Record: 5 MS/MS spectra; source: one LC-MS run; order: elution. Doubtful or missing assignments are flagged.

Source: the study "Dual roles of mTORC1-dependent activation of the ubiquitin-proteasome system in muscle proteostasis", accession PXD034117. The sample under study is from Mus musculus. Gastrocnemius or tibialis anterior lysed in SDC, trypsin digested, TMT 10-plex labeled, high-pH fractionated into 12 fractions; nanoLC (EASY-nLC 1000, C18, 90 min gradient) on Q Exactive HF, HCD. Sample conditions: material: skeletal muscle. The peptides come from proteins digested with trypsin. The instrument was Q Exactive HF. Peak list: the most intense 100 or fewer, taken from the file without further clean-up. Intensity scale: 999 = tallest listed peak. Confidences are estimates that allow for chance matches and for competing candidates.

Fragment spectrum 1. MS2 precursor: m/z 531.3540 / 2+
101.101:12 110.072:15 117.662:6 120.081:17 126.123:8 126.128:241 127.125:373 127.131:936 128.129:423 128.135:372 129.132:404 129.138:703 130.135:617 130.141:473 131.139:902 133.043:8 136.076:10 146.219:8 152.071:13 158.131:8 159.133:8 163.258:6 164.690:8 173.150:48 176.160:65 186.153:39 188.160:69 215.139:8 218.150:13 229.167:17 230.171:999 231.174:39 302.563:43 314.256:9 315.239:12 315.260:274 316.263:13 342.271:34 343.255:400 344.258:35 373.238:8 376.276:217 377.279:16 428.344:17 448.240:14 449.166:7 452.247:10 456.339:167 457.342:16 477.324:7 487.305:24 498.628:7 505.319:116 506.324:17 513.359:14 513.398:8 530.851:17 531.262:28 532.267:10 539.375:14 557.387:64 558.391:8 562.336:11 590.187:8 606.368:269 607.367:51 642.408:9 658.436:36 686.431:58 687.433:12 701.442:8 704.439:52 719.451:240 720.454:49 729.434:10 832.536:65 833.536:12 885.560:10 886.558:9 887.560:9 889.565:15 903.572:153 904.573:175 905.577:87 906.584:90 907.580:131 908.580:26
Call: unknown

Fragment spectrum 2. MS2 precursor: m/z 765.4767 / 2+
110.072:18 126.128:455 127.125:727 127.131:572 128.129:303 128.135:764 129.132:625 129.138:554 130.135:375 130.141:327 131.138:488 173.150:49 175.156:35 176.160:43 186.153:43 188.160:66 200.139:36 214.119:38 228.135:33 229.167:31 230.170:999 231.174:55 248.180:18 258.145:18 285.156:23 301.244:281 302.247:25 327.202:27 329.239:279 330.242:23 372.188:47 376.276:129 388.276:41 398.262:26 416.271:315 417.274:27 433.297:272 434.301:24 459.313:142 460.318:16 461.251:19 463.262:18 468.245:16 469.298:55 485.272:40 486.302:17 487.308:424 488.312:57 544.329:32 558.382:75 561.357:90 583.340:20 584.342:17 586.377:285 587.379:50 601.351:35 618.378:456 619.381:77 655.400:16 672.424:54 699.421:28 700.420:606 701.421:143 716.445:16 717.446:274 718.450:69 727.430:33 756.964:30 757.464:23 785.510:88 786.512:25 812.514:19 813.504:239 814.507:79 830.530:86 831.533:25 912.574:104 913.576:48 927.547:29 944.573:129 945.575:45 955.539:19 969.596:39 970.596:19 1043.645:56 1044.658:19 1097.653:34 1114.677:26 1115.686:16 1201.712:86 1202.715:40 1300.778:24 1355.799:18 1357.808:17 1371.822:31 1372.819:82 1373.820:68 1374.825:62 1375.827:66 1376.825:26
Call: [TMT6plex]-VSAVNIVGQGK[TMT6plex] (fairly high)
Modified residues: a TMT 6/10/11-plex tag on the N-terminus and a TMT 6/10/11-plex tag on K11
Chemical formula: C62[13C]8H122N16[15N]2O19
Monoisotopic mass: 1528.9343 Da
Explained intensity: 92%
Assigned peaks: reporter ion (126.13); reporter ion (127.13); reporter ion (127.13); reporter ion (128.13); reporter ion (128.14); reporter ion (129.13); reporter ion (129.14); reporter ion (130.14); reporter ion (130.14); reporter ion (131.14); internal NI-28 (200.14); internal VN (214.12); internal NI (228.14); intact tag (230.17); intact tag iso1 (231.17); internal SAV (258.15); internal AVN (285.16); a_1 (301.24); a_1 iso1 (302.25); internal VNI (327.20); b_1 (329.24); b_1 iso1 (330.24); internal SAVN (372.19); y_1 (376.28); a_2 (388.28); b_2-18 (398.26); b_2 (416.27); b_2 iso1 (417.27); y_2 (433.30); y_2 iso1 (434.30); a_3 (459.31); a_3 iso1 (460.32); b_3-18 (469.30); b_3 (487.31); b_3 iso1 (488.31); y_3-17 (544.33); a_4 (558.38); y_3 (561.36); b_4 (586.38); b_4 iso1 (587.38); y_4 (618.38); y_4 iso1 (619.38); a_5 (672.42); b_5 (700.42); b_5 iso1 (701.42); y_5 (717.45); y_5 iso1 (718.45); p-17^2 (756.96); p-17^2 iso1 (757.46); a_6 (785.51); a_6 iso1 (786.51); b_6 (813.50); b_6 iso1 (814.51); y_6 (830.53); y_6 iso1 (831.53); b_7 (912.57); b_7 iso1 (913.58); y_7-17 (927.55); y_7 (944.57); y_7 iso1 (945.58); b_8 (969.60); b_8 iso1 (970.60); y_8 (1043.65); b_9 (1097.65); y_9 (1114.68); y_9 iso1 (1115.69); y_10 (1201.71); y_10 iso1 (1202.72)

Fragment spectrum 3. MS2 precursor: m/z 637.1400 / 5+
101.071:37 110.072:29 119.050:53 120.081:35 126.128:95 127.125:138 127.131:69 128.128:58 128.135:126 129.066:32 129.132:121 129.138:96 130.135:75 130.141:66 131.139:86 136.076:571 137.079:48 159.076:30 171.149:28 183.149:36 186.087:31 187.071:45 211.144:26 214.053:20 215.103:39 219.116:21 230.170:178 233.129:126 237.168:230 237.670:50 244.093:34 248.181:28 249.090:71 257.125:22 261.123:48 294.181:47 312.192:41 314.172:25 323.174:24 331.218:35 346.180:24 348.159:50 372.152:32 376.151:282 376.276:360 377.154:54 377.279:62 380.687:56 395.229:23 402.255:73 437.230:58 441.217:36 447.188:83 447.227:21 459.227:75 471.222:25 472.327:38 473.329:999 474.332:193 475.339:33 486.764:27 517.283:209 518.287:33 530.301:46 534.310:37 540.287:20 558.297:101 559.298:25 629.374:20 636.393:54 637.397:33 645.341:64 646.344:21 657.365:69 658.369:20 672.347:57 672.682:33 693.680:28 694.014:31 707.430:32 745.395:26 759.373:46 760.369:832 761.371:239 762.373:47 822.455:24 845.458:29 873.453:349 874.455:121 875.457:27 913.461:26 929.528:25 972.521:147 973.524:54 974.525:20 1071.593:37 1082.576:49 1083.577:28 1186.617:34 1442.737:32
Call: [TMT6plex]-TADQDLVVDAGQPLTM[Oxidation]VVPYDAYPK[TMT6plex] with an M+1 precursor (fairly high)
Modified residues: a TMT 6/10/11-plex tag on the N-terminus, oxidation on M16 and a TMT 6/10/11-plex tag on K25
Chemical formula: C137[13C]8H228N30[15N]2O45S
Monoisotopic mass: 3179.6466 Da
Explained intensity: 89%
Assigned peaks: immonium Q (101.07); reporter ion (126.13); reporter ion (127.13); reporter ion (127.13); reporter ion (128.13); reporter ion (128.14); internal AG (129.07); reporter ion (129.13); reporter ion (129.14); reporter ion (130.14); reporter ion (130.14); reporter ion (131.14); immonium Y (136.08); immonium Y iso1 (137.08); internal AD-28 (159.08); internal PL-28 (183.15); internal GQ (186.09); internal AD (187.07); internal PL (211.14); internal VD (215.10); intact tag (230.17); internal PY-28 (233.13); y_2^2 (237.17); y_2^2 iso1 (237.67); internal DQ (244.09); internal TM[Oxidation] (249.09); internal AGQ (257.13); internal PY (261.12); internal PLT-18 (294.18); internal PLT (312.19); internal VVD (314.17); b_1 (331.22); internal M[Oxidation]VV (346.18); internal TM[Oxidation]V (348.16); internal DAGQ (372.15); internal PYD (376.15); y_1 (376.28); internal PYD iso1 (377.15); y_1 iso1 (377.28); b_2 (402.26); internal PYDA (447.19); internal TM[Oxidation]VV (447.23); internal PLTM[Oxidation] (459.23); y_2 (473.33); y_2 iso1 (474.33); y_2 iso2 (475.34); b_3 (517.28); b_3 iso1 (518.29); internal PLTM[Oxidation]V (558.30); internal PLTM[Oxidation]V iso1 (559.30); b_4 (645.34); b_4 iso1 (646.34); internal PLTM[Oxidation]VV (657.37); internal PLTM[Oxidation]VV iso1 (658.37); y_4 (707.43); b_5 (760.37); b_5 iso1 (761.37); b_5 iso2 (762.37); y_5 (822.46); a_6 (845.46); b_6 (873.45); b_6 iso1 (874.46); b_6 iso2 (875.46); b_7 (972.52); b_7 iso1 (973.52); b_7 iso2 (974.53); b_8 (1071.59); y_7 (1082.58); y_7 iso1 (1083.58); b_9 (1186.62); b_12 (1442.74)

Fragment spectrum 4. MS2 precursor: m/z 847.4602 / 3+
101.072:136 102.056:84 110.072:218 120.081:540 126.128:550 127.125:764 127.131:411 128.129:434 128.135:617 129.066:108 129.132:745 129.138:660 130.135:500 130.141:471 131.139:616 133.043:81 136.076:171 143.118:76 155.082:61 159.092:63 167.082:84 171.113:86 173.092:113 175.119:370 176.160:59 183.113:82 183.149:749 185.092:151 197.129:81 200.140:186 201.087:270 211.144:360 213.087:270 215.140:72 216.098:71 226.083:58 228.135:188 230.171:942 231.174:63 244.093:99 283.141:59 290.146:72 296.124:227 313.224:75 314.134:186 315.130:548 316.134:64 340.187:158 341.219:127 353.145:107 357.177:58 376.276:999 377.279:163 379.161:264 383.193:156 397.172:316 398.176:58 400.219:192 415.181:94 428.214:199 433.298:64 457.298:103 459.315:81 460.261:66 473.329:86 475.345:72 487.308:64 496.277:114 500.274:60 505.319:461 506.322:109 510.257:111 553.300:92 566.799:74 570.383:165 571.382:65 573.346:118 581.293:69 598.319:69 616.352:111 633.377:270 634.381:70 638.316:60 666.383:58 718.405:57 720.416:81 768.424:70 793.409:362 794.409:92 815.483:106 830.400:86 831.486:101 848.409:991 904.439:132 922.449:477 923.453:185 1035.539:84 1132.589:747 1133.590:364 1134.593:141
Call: not identified

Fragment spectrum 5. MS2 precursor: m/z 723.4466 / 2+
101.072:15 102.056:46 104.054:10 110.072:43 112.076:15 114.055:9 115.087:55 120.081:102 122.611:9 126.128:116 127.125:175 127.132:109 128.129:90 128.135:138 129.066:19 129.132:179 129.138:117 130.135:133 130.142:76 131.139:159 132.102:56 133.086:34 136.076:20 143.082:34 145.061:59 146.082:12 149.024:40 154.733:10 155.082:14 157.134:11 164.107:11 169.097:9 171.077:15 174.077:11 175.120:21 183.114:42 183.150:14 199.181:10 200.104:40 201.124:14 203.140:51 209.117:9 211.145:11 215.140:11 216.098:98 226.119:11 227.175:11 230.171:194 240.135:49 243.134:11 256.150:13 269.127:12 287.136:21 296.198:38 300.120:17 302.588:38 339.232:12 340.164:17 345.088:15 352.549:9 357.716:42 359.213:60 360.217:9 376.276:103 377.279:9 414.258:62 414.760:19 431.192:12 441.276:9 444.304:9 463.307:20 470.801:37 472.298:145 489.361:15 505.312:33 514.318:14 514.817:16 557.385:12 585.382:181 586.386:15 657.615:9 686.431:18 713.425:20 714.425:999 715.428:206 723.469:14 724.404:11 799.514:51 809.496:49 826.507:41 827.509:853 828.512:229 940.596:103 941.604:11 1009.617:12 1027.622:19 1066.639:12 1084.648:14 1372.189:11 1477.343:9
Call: no confident match